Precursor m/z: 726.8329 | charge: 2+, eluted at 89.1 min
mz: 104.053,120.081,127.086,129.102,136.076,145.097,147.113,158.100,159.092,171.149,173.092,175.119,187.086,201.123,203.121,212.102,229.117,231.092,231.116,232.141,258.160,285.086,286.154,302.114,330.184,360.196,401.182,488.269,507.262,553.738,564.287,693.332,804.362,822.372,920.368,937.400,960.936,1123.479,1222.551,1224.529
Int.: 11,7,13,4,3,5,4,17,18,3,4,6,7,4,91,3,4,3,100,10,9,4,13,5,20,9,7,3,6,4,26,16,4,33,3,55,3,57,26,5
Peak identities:
mz,ion
175.119,y1
232.141,y2
360.196,y3
507.262,y4
564.287,y5
693.332,y6
822.372,y7
937.400,y8
1123.479,y9
1222.551,y10
231.116,b2
330.184,b3
804.362,y7-18
920.368,y8-17
203.121,a2
258.160,internal VW-28
286.154,internal VW
302.114,internal WD
401.182,internal VWD
104.053,Imm-M
120.081,Imm-F
159.092,Imm-W
Peptide: MVVWDEEGFQGR (firm, 99%)
Modifications: none | Formula: C64H93N17O20S | Monoisotopic mass: 1451.6503 Da | Mass error: +0.6 ppm | Explained intensity: 85% | Bonds covered: 10 of 11 | From protein: Beta-crystallin A4 (Cryba4, Q9JJV0) | Taxon: Mus musculus | Residues whose order the peaks leave open: M1-V2

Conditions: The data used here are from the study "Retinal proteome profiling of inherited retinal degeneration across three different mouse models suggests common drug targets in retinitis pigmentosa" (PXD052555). Sample organism: Mus musculus. The sample: material: retina; genotype: wild type; health: healthy; time: postnatal day 38; setting: dark rearing to postnatal day 28, then cyclic light rearing for 9 days; sex: male. Digest: trypsin. Fragmentation by HCD; spectra measured on Q Exactive.